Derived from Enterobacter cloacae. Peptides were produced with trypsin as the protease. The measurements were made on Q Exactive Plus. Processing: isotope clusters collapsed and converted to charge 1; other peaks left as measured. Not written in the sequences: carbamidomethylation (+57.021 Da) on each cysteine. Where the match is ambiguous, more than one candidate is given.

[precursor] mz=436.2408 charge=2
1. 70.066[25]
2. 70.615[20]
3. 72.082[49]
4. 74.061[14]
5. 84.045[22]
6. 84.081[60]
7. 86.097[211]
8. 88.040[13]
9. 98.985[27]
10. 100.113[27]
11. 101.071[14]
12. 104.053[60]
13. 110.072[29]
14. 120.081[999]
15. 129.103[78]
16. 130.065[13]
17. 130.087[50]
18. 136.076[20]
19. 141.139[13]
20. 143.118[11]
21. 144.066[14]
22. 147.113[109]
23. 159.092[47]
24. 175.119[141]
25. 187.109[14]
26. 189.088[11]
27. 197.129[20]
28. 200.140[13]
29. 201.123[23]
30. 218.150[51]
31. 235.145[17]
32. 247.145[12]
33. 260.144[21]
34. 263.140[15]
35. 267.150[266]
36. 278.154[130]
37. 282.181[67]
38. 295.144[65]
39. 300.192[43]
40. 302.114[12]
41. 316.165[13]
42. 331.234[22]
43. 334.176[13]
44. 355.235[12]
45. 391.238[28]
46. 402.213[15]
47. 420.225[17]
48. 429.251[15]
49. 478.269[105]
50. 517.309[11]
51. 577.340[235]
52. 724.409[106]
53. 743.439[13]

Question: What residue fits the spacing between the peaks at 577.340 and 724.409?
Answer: A residue mass of 147.068, that of phenylalanine (F), matches the observed gap of 147.069.

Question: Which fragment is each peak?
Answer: 147.113 (y1), 278.154 (y2), 391.238 (y3), 478.269 (y4), 577.340 (y5), 724.409 (y6), 295.144 (b2), 129.103 (y1-18), 130.087 (y1-17), 260.144 (y2-18), 267.150 (a2), 187.109 (int. VS), 201.123 (int. SL), 247.145 (int. FV), 282.181 (int. VSL-18), 300.192 (int. VSL), 316.165 (int. FVS-18), 334.176 (int. FVS), 72.082 (imm V), 84.081 (imm K-17), 86.097 (imm L/I), 104.053 (imm M), 120.081 (imm F)

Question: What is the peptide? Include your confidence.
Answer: FFVSLMK (99%)

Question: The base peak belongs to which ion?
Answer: The signal at m/z 120.081 is annotated imm F: the immonium ion of phenylalanine.